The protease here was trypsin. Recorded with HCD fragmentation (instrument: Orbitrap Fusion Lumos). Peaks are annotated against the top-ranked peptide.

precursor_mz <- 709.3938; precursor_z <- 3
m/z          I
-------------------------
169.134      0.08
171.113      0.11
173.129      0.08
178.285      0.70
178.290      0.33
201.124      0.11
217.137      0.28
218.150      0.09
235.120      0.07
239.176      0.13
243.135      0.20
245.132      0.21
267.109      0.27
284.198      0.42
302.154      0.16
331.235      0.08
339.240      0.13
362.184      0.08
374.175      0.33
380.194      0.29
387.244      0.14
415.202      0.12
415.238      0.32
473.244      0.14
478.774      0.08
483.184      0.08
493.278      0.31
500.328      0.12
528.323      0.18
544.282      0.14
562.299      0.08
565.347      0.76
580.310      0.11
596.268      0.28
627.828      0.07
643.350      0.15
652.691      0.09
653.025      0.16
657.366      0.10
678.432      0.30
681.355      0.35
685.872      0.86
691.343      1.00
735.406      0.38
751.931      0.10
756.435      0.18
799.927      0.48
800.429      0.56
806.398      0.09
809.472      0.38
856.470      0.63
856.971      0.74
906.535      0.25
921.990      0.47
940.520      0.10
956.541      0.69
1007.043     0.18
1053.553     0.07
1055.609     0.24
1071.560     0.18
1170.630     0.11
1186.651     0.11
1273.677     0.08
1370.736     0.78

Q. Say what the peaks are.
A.
- 218.150: y2+ +AK
- 331.235: y3+ +L
- 565.347: y5+ +PH
- 678.432: y6+ +L
- 809.472: y7+ +M
- 956.541: y8+ +F
- 478.774: y8++
- 1055.609: y9+ +V
- 1186.651: y10+ +M
- 1273.677: y11+ +S
- 1370.736: y12+ +P
- 685.872: y12++
- 735.406: y13++ +V
- 799.927: y14++ +E
- 856.470: y15++ +L
- 921.990: y16++ +M
- 652.691: y17+++ +I
- 1007.043: y18++ +G
- 171.113: b2+ +IG
- 284.198: b3+ +I
- 415.238: b4+ +M
- 528.323: b5+ +L
- 657.366: b6+ +E
- 756.435: b7+ +V
- 940.520: b9+ +PS
- 1071.560: b10+ +M
- 1170.630: b11+ +V
- 201.124: y2-NH3+
- 1053.553: b10-H2O+
- 387.244: a4+
- 500.328: a5+
- 217.137: internal IM-CO
- 235.120: internal PH
- 243.135: internal LE
- 245.132: internal IM
- 302.154: internal GIM
- 374.175: internal MLE
- 415.202: internal VPSM
- 473.244: internal MLEV
- 653.025: y17+++ M+1
- 800.429: y14++ M+1
- 856.971: y15++ M+1

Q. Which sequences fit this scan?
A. IGIMLEVPSMVFMLPHLAK (very high)